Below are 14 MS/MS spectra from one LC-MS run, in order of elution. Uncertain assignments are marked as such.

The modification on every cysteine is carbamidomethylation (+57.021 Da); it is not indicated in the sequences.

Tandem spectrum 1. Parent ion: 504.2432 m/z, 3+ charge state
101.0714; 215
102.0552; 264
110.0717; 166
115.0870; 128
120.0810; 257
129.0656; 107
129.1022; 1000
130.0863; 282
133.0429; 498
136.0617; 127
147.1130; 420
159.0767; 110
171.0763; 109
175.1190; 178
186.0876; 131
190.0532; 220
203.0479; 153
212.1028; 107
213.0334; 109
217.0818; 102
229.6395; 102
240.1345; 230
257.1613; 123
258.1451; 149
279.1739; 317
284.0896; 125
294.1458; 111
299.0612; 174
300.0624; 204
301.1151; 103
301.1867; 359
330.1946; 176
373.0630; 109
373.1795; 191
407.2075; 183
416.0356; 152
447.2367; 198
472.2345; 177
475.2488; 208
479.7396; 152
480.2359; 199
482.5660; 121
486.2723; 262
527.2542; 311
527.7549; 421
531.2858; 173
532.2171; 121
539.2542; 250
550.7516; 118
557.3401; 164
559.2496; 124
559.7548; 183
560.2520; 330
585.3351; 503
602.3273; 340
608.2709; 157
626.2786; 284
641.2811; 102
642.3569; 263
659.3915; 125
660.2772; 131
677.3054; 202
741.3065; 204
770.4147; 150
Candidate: TDRIVGQN[Deamidated]SGTSM[Oxidation]K (prob. 0.99)
Modified residues: deamidation on N8 and oxidation on M13 | Chemical formula: C59H103N19O25S | Matched intensity: 38% | Order not shown by the fragments: T1-D2, G10-S12
Matched peaks:
immonium Q 101.0714
y1-H2O+ 129.1022
y1-NH3+ 130.0863
y1+ 147.1130
b2+ 217.0818
y2+ 294.1458
int(GQN[Deamidated]) 301.1151
b3+ 373.1795
y5-CH4SO+ 475.2488
b4+ 486.2723
y5+ 539.2542
a5+ 557.3401
b5+ 585.3351
y6-H2O+ 608.2709
y6+ 626.2786
b6+ 642.3569
y7-CH4SO+ 677.3054
y7+ 741.3065
b7+ 770.4147

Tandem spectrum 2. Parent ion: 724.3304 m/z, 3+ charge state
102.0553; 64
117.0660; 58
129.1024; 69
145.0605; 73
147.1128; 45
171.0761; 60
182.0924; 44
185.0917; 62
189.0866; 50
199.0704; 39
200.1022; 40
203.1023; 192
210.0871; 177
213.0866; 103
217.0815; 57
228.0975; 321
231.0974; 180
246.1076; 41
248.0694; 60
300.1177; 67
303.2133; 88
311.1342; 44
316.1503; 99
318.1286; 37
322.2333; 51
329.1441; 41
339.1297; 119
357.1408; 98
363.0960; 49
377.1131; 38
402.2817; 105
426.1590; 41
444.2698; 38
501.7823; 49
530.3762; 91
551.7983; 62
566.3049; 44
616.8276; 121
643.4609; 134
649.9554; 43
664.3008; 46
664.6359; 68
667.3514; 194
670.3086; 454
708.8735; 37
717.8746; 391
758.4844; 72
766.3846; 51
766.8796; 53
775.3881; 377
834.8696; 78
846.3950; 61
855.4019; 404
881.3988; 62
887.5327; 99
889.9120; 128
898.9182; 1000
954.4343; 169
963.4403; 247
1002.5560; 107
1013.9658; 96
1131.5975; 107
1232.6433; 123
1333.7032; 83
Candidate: GSTESCN[Deamidated]TTTEDEDLKVRK (prob. 0.99)
Modified residues: deamidation on N7 | Chemical formula: C85H143N25O39S | Matched intensity: 82% | Order not shown by the fragments: G1-S2
Matched peaks:
immonium E 102.0553
a2+ 117.0660
y1-H2O+ 129.1024
b2+ 145.0605
y1+ 147.1128
int(ST-H2O) 171.0761
int(TT-H2O) 185.0917
int(ST) 189.0866
int(ES-H2O) 199.0704
int(TT) 203.1023
int(TE-H2O) 213.0866
int(ES) 217.0815
b3-H2O+ 228.0975
int(TE) 231.0974
b3+ 246.1076
int(SC) 248.0694
int(STE-H2O) 300.1177
y2+ 303.2133
int(STE) 318.1286
y5++ 322.2333
b4-H2O+ 357.1408
int(SCN[Deamidated]) 363.0960
int(ESC) 377.1131
y3+ 402.2817
y7++ 444.2698
y8++ 501.7823
y4+ 530.3762
y9++ 566.3049
y10++ 616.8276
y5+ 643.4609
y11++ 667.3514
y12-H2O++ 708.8735
y12++ 717.8746
y6+ 758.4844
y13-H2O++ 766.3846
y13-NH3++ 766.8796
y13++ 775.3881
y14-H2O++ 846.3950
y14++ 855.4019
y7+ 887.5327
y15-H2O++ 889.9120
y15++ 898.9182
y16-H2O++ 954.4343
y16++ 963.4403
y8+ 1002.5560
y17++ 1013.9658
y9+ 1131.5975
y10+ 1232.6433
y11+ 1333.7032

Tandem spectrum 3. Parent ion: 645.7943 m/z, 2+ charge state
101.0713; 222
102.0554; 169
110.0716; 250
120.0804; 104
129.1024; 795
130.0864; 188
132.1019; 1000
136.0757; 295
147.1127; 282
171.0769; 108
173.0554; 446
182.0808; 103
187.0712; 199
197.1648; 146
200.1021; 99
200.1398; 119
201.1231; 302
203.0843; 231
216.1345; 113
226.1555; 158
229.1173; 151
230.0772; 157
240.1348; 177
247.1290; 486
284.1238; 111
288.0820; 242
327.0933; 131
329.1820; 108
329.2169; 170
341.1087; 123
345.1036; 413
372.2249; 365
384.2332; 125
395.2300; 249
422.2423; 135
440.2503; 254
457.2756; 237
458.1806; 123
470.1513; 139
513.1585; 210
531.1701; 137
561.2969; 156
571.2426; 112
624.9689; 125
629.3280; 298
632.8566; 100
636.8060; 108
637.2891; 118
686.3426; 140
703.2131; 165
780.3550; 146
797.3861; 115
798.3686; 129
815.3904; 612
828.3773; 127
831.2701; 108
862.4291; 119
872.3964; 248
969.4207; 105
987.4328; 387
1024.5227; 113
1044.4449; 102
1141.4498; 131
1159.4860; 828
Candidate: KSIQGDGEGDGDL (prob. 0.99)
Modified residues: none | Chemical formula: C51H83N15O24 | Matched intensity: 56% | Order not shown by the fragments: K1-S2, G5-D6
Matched peaks:
immonium Q 101.0713
immonium E 102.0554
y1+ 132.1019
int(GD) 173.0554
int(GE) 187.0712
int(SI) 201.1231
b2+ 216.1345
y2-H2O+ 229.1173
int(GDG) 230.0772
y2+ 247.1290
int(DGD) 288.0820
int(SIQ) 329.1820
b3+ 329.2169
int(GDGD) 345.1036
b4-NH3+ 440.2503
b4+ 457.2756
y5-H2O+ 458.1806
b12-H2O++ 571.2426
b6+ 629.3280
precursor-NH3++ 637.2891
b7+ 686.3426
b8-H2O+ 797.3861
b8-NH3+ 798.3686
b8+ 815.3904
b9+ 872.3964
b10-H2O+ 969.4207
b10+ 987.4328
b11+ 1044.4449
b12+ 1159.4860

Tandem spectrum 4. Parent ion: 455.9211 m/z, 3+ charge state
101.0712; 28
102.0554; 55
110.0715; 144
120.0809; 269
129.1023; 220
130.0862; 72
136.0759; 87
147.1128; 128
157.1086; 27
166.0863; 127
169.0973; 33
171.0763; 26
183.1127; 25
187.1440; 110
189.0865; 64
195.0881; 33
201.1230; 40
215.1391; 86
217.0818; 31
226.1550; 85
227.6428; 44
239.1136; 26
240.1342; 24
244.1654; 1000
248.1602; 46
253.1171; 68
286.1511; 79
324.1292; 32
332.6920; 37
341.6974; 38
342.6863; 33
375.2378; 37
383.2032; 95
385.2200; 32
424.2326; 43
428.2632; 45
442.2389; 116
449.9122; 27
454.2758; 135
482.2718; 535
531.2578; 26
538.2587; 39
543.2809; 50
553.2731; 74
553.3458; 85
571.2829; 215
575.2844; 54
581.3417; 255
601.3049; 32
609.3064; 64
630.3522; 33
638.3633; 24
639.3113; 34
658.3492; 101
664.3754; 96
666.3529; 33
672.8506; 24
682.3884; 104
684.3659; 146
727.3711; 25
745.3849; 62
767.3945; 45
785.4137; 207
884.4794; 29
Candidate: GNLAGASLSPLHTK (prob. 0.65)
Matched peaks:
immonium H 110.0715
y1-H2O+ 129.1023
y1-NH3+ 130.0862
y1+ 147.1128
y2+ 248.1602
y6-H2O++ 332.6920
y6++ 341.6974
y3+ 385.2200
precursor-H2O+++ 449.9122
b7-H2O+ 553.2731
b7+ 571.2829
y6-H2O+ 664.3754
b8-H2O+ 666.3529
y6+ 682.3884
b8+ 684.3659

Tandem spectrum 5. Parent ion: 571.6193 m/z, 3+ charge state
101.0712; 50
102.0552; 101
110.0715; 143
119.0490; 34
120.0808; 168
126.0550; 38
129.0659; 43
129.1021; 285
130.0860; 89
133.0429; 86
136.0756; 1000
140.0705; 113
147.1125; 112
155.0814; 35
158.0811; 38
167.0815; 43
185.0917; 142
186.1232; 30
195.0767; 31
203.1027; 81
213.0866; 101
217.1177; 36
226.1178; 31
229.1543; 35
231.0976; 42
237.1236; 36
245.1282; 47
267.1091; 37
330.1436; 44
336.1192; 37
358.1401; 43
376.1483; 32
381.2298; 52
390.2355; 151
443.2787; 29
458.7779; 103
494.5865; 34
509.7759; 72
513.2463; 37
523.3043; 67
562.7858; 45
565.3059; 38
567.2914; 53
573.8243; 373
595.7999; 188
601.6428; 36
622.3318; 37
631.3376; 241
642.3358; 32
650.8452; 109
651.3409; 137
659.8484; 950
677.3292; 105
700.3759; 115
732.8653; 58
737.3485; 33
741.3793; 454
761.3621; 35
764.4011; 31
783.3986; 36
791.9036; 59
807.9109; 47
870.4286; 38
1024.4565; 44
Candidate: ETYGDTEAICRRLK isolated at M+1 (prob. 0.99)
Modified residues: only the fixed ones | Chemical formula: C71H118N22O25S | Matched intensity: 66% | Order not shown by the fragments: A8-L13
Matched peaks:
a1+ 102.0552
y1-H2O+ 129.1021
y1-NH3+ 130.0860
immonium C(cam) 133.0429
immonium Y 136.0756
y1+ 147.1125
a2+ 203.1027
b2-H2O+ 213.0866
b2+ 231.0976
int(YGD) 336.1192
b3-H2O+ 376.1483
y7++ 458.7779
y12+++ 494.5865
y8++ 523.3043
y9-NH3++ 565.3059
y9++ 573.8243
y10-H2O++ 622.3318
y10++ 631.3376
y11-H2O++ 650.8452
y11-NH3++ 651.3409
y11++ 659.8484
y12-NH3++ 732.8653
y12++ 741.3793
y13++ 791.9036

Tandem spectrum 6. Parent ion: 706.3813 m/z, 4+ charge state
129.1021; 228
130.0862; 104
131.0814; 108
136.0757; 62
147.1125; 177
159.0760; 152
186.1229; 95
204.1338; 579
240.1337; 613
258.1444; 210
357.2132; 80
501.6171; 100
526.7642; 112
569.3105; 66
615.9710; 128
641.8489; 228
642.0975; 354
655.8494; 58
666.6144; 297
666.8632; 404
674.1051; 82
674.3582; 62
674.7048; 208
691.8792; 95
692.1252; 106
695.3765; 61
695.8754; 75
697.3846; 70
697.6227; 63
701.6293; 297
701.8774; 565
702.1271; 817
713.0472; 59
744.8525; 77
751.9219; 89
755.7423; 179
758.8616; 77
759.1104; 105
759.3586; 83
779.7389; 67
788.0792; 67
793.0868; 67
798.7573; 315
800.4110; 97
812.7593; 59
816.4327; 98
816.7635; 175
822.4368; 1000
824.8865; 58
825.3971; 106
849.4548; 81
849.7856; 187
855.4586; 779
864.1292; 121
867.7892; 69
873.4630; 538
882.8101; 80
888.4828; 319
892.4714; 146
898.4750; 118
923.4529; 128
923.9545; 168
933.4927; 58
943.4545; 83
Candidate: GTVVAEKDRPHEGTRPVRAVFVSEGK isolated at M+1 (prob. 0.90)
Modified residues: none | Chemical formula: C122H201N39O38 | Matched intensity: 76% | Order not shown by the fragments: P10-E12, G13-E24
Matched peaks:
y1-H2O+ 129.1021
y1-NH3+ 130.0862
a2+ 131.0814
y1+ 147.1125
b2+ 159.0760
y2-H2O+ 186.1229
y2+ 204.1338
b3-H2O+ 240.1337
b3+ 258.1444
b4+ 357.2132
y14+++ 501.6171
y23++++ 641.8489
y23++++ M+1 642.0975
y24++++ 666.6144
y24++++ M+1 666.8632
y18+++ 674.7048
y25++++ 691.8792
y25++++ M+1 692.1252
precursor-H2O++++ 701.6293
precursor-NH3++++ 701.8774
precursor-NH3++++ M+1 702.1271
y19+++ 713.0472
y14++ 751.9219
y20+++ 755.7423
y21+++ 798.7573
b8+ 800.4110
y22+++ 822.4368
y23+++ 855.4586
b24+++ 873.4630
y24+++ 888.4828
b25+++ 892.4714
y17++ 933.4927

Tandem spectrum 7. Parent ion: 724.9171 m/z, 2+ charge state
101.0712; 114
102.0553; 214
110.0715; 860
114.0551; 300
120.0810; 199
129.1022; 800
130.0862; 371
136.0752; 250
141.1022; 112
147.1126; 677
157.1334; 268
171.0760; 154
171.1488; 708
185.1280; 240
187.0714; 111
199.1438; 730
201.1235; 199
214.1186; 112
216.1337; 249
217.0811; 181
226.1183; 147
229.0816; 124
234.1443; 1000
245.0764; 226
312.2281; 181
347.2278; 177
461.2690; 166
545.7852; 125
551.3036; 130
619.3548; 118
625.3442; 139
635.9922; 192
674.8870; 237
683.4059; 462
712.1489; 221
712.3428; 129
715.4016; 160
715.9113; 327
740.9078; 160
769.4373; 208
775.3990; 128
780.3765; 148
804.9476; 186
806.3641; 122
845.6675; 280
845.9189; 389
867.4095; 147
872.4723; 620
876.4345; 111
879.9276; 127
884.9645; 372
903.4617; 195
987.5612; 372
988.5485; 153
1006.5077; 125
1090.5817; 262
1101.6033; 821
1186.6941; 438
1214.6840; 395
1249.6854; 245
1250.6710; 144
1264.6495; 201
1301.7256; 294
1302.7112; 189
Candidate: VVILRYNENLSK isolated at M+1 (prob. 0.99)
Modified residues: none | Chemical formula: C65H110N18O19 | Matched intensity: 53% | Order not shown by the fragments: L4-R5, Y6-E8
Matched peaks:
immonium E 102.0553
y1-H2O+ 129.1022
y1-NH3+ 130.0862
immonium Y 136.0752
y1+ 147.1126
a2+ 171.1488
b2+ 199.1438
int(LS) 201.1235
y2-H2O+ 216.1337
y2+ 234.1443
b3+ 312.2281
y3+ 347.2278
y4+ 461.2690
b9++ 551.3036
y10++ 625.3442
y11++ 674.8870
precursor-H2O++ 715.4016
precursor-NH3++ 715.9113
y7+ 867.4095
b8+ 987.5612
b9+ 1101.6033
a10+ 1186.6941
b10+ 1214.6840
y10+ 1249.6854
b11+ 1301.7256

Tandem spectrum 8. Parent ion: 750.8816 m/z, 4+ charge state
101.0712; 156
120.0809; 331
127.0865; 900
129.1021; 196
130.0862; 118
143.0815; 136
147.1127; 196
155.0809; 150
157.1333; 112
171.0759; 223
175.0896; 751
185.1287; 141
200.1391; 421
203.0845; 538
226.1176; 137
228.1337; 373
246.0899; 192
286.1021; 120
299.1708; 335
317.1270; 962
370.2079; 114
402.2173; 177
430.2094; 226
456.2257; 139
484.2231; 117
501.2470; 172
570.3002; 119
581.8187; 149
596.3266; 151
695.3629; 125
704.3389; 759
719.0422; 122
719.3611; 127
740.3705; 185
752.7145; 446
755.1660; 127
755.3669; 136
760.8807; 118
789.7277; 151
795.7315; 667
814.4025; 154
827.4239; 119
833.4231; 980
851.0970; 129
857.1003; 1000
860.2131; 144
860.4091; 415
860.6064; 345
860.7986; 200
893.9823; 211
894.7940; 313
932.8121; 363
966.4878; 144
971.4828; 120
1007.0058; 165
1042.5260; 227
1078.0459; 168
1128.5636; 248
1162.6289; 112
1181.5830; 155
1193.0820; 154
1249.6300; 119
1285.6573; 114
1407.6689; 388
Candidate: AMNLALETAAAQRHLPESQSSSVRTSDK isolated at M+2 (prob. 0.99)
Modified residues: none | Chemical formula: C123H208N40O45S | Matched intensity: 69% | Order not shown by the fragments: A1-M2, Q12-H14, P16-E17, S18-Q19, S20-T25, S26-D27
Matched peaks:
immonium Q 101.0712
y1-H2O+ 129.1021
y1-NH3+ 130.0862
int(AA) 143.0815
y1+ 147.1127
int(LA-CO) 157.1333
y3++ 175.0896
int(LA) 185.1287
int(NL-CO) 200.1391
b2+ 203.0845
int(NL) 228.1337
int(MN) 246.0899
int(NLA) 299.1708
b3+ 317.1270
a4+ 402.2173
b4+ 430.2094
b5-NH3+ 484.2231
b5+ 501.2470
b6-H2O+ 596.3266
y13++ 704.3389
y21+++ 752.7145
y14++ 760.8807
y22+++ 795.7315
y23+++ 833.4231
y24+++ 857.1003
y25+++ 894.7940
y26+++ 932.8121
y9+ 966.4878
y17++ 971.4828
y18++ 1007.0058
y19++ 1042.5260
y20++ 1078.0459
y21++ 1128.5636
y11+ 1181.5830
y22++ 1193.0820
y23++ 1249.6300
y13+ 1407.6689

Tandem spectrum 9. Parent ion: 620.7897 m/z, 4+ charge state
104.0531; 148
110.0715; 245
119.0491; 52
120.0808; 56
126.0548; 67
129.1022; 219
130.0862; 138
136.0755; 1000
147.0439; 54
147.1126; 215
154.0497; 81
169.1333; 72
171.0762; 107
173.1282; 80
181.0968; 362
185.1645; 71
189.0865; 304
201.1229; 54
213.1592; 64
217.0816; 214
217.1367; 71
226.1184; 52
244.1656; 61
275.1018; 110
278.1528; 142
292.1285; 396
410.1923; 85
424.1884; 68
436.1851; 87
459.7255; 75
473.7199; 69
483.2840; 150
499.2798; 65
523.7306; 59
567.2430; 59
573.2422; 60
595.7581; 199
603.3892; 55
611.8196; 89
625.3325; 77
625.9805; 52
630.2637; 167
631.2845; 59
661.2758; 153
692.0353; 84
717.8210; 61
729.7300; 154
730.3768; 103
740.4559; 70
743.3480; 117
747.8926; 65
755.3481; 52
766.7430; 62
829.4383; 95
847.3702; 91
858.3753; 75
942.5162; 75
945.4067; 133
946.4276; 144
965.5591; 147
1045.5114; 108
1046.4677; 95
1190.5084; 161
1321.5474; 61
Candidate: SESQCRVVVLMGSTSDLGHCEK isolated at M+1 (prob. 0.99)
Modified residues: only the fixed ones | Chemical formula: C99H167N31O37S3 | Matched intensity: 42% | Order not shown by the fragments: S1-E2, S3-V7, C20-E21
Matched peaks:
immonium M 104.0531
immonium H 110.0715
y1-H2O+ 129.1022
y1-NH3+ 130.0862
y1+ 147.1126
int(VL-CO) 185.1645
a2+ 189.0865
int(VL) 213.1592
b2+ 217.0816
b7++ 424.1884
y3+ 436.1851
b8++ 473.7199
y9++ 523.7306
y10++ 567.2430
y4+ 573.2422
y11++ 595.7581
y5+ 630.2637
y12++ 661.2758
y13++ 717.8210
y6+ 743.3480
b7+ 847.3702
y7+ 858.3753
y8+ 945.4067
b9+ 1045.5114
y11+ 1190.5084
y12+ 1321.5474

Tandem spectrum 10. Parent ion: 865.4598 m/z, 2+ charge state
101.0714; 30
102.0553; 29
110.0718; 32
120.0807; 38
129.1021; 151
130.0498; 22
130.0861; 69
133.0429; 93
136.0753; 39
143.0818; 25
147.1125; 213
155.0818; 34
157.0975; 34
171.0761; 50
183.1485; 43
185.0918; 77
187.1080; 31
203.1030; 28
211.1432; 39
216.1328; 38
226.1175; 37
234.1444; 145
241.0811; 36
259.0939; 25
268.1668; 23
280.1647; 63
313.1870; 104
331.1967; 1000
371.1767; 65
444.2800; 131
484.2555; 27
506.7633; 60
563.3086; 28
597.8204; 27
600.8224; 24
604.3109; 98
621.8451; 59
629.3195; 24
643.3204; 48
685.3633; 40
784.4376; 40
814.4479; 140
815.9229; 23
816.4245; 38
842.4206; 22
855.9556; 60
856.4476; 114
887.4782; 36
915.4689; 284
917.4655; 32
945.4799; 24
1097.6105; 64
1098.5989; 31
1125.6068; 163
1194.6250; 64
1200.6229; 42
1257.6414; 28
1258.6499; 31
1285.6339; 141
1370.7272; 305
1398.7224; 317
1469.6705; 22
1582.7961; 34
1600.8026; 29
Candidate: VSVNERVMPICLPSK isolated at M+1 (prob. 0.99)
Modified residues: only the fixed ones | Chemical formula: C74H129N21O22S2 | Matched intensity: 83% | Order not shown by the fragments: V1-S2, V3-R6
Matched peaks:
immonium E 102.0553
y1-H2O+ 129.1021
y1-NH3+ 130.0861
immonium C(cam) 133.0429
y1+ 147.1125
int(PS-CO) 157.0975
int(PI-CO) 183.1485
int(PS) 185.0918
b2+ 187.1080
int(PI) 211.1432
y2-H2O+ 216.1328
y2+ 234.1444
b3-H2O+ 268.1668
y3-H2O+ 313.1870
y3+ 331.1967
int(PIC) 371.1767
y4+ 444.2800
int(PICL) 484.2555
b9++ 506.7633
b10++ 563.3086
y5+ 604.3109
b11++ 643.3204
b6+ 685.3633
b7+ 784.4376
y7+ 814.4479
precursor-H2O++ 855.9556
precursor-NH3++ 856.4476
a8+ 887.4782
b8+ 915.4689
y8+ 945.4799
a10+ 1097.6105
b10+ 1125.6068
a11+ 1257.6414
a11+ M+1 1258.6499
b11+ 1285.6339
a12+ 1370.7272
b12+ 1398.7224
b14+ 1582.7961

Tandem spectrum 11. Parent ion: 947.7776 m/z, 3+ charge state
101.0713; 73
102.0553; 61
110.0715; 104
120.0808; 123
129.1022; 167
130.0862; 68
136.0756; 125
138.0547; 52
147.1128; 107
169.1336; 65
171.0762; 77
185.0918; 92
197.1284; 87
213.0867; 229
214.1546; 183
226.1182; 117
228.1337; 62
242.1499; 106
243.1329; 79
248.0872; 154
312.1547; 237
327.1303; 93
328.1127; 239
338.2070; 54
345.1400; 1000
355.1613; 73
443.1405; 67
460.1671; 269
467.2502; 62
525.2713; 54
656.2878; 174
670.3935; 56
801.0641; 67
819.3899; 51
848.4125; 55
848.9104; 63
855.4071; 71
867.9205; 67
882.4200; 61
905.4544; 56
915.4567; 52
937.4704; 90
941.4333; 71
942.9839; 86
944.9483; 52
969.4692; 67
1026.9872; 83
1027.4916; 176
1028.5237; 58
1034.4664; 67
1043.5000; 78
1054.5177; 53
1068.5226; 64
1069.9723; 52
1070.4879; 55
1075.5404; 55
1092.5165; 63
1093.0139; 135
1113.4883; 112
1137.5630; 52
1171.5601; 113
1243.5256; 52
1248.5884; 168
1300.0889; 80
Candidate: QIIEMSADEDASGSEDDEFIRNQLK isolated at M+1 (prob. 0.85)
Modified residues: none | Chemical formula: C117H186N32O48S | Matched intensity: 21% | Order not shown by the fragments: Q1-I2, E4-M5, D8-A11, S12-L24
Matched peaks:
a1+ 101.0713
immonium E 102.0553
immonium F 120.0808
y1-H2O+ 129.1022
y1-NH3+ 130.0862
y1+ 147.1128
a2+ 214.1546
b2+ 242.1499
b3-NH3+ 338.2070
b4-NH3+ 467.2502
y14++ 819.3899
precursor-H2O+++ 941.4333
y18++ 1034.4664
y19++ 1069.9723
y20++ 1113.4883
y22++ 1243.5256
y23++ 1300.0889

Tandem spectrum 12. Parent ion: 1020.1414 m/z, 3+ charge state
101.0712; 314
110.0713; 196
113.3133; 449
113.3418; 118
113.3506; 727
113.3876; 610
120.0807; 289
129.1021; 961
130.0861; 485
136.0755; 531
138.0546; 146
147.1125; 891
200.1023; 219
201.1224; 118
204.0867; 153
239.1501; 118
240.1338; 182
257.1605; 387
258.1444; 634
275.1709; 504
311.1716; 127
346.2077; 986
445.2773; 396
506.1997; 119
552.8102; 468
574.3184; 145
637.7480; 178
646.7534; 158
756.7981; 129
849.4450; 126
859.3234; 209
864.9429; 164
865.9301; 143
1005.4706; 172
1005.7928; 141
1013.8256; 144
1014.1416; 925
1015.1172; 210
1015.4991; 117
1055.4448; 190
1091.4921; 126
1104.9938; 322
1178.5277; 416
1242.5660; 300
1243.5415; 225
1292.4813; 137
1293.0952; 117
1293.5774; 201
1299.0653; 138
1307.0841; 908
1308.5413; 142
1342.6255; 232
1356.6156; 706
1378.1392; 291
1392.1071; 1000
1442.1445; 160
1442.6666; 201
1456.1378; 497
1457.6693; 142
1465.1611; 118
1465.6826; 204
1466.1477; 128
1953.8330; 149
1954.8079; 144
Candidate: RCSYYETCATYGLNVDRVFQEVAQK isolated at M+1 (prob. 0.99)
Modified residues: only the fixed ones | Chemical formula: C132H201N37O43S2 | Matched intensity: 68% | Order not shown by the fragments: R1-T10, Y11-G12, L13-D16
Matched peaks:
immonium Q 101.0712
immonium F 120.0807
y1-H2O+ 129.1021
y1-NH3+ 130.0861
immonium Y 136.0755
y1+ 147.1125
int(AQ) 200.1023
y2-H2O+ 257.1605
y2-NH3+ 258.1444
y2+ 275.1709
y3+ 346.2077
y4+ 445.2773
y9++ 552.8102
y5+ 574.3184
b10-H2O++ 637.7480
b10++ 646.7534
b12++ 756.7981
y7+ 849.4450
precursor-NH3+++ 1014.1416
b17++ 1055.4448
b18++ 1104.9938
b19++ 1178.5277
b20++ 1242.5660
b10+ 1292.4813
b21++ 1307.0841
b22++ 1356.6156
b23++ 1392.1071
y24-H2O++ 1442.1445
y24-NH3++ 1442.6666
b24++ 1456.1378
b16+ 1953.8330

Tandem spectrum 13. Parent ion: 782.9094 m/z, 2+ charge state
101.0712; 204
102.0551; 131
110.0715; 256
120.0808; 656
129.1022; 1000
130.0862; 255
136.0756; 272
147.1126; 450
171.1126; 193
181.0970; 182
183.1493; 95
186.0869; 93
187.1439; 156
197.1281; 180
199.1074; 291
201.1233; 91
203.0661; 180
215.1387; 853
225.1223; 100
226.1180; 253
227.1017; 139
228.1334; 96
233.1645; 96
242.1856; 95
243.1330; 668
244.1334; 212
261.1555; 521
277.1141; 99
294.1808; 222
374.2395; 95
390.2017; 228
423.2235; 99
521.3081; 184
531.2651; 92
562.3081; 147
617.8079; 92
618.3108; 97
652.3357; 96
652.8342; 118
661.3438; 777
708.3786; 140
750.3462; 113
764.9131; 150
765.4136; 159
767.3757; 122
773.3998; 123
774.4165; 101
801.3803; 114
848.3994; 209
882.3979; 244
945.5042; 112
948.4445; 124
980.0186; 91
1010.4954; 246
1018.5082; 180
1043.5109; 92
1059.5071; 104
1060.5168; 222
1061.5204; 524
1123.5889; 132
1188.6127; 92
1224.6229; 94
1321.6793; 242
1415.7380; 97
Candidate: ELPTLKDMDFLNK isolated at M+1 (prob. 0.99)
Modified residues: none | Chemical formula: C70H114N16O22S | Matched intensity: 60% | Order not shown by the fragments: E1-L2, M8-D9
Matched peaks:
a1+ 102.0551
immonium F 120.0808
y1-H2O+ 129.1022
y1-NH3+ 130.0862
y1+ 147.1126
int(PT-CO) 171.1126
int(PT-H2O) 181.0970
int(PT) 199.1074
a2+ 215.1387
b2-H2O+ 225.1223
int(LN) 228.1334
int(LK) 242.1856
b2+ 243.1330
y2+ 261.1555
y3+ 374.2395
b4-H2O+ 423.2235
y4+ 521.3081
b11++ 652.3357
y11-NH3++ 652.8342
y11++ 661.3438
y6-NH3+ 750.3462
y6+ 767.3757
precursor-H2O++ 773.3998
y7+ 882.3979
y8+ 1010.4954
b9+ 1043.5109
y9+ 1123.5889
y10+ 1224.6229
y11+ 1321.6793

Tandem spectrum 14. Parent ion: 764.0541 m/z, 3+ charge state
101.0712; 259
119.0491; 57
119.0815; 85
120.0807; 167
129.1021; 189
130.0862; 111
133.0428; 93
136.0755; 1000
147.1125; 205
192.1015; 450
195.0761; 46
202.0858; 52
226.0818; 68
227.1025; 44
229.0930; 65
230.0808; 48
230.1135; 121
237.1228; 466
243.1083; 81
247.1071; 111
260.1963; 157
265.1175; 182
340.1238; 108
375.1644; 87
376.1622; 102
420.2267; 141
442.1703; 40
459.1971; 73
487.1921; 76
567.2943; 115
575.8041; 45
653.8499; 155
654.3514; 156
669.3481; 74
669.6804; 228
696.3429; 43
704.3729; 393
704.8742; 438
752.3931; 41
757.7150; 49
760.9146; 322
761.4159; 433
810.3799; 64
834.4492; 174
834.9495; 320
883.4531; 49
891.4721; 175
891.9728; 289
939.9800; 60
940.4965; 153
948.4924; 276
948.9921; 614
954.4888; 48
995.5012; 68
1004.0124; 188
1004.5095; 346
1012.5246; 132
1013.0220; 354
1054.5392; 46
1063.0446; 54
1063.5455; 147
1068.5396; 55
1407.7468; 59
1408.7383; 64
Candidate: YTQNNFITGVRAINEFCLK isolated at M+2 (prob. 0.98)
Modified residues: only the fixed ones | Chemical formula: C102H158N28O30S | Matched intensity: 83% | Order not shown by the fragments: G9-V10, R11-I13
Matched peaks:
immonium Q 101.0712
immonium F 120.0807
y1-H2O+ 129.1021
y1-NH3+ 130.0862
immonium C(cam) 133.0428
immonium Y 136.0755
y1+ 147.1125
int(NN) 229.0930
int(TQ) 230.1135
a2+ 237.1228
int(QN) 243.1083
b2-H2O+ 247.1071
y2+ 260.1963
b2+ 265.1175
b3-H2O+ 375.1644
int(NNF) 376.1622
y3+ 420.2267
y4+ 567.2943
y9++ 575.8041
y11++ 653.8499
y11++ M+1 654.3514
y5+ 696.3429
y12++ 704.3729
y12++ M+1 704.8742
precursor-NH3+++ 757.7150
y13++ 760.9146
y13++ M+1 761.4159
y6+ 810.3799
y14++ 834.4492
y14++ M+1 834.9495
y15++ 891.4721
y15++ M+1 891.9728
y16-NH3++ 939.9800
y16++ 948.4924
y16++ M+1 948.9921
y17-NH3++ 1004.0124
y17-NH3++ M+1 1004.5095
y17++ 1012.5246
y17++ M+1 1013.0220
y18-NH3++ 1054.5392
y18++ 1063.0446
y18++ M+1 1063.5455
y12+ 1407.7468
y12+ M+1 1408.7383

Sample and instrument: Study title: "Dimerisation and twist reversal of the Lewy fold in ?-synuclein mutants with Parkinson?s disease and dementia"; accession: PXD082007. The sample was sourced from Homo sapiens. Sample conditions: material: brain; extract: sarkosyl-insoluble fraction; method: label-free LC-MS/MS, Q Exactive Plus. Peptides were generated by digestion with trypsin. Peptides were fragmented with HCD.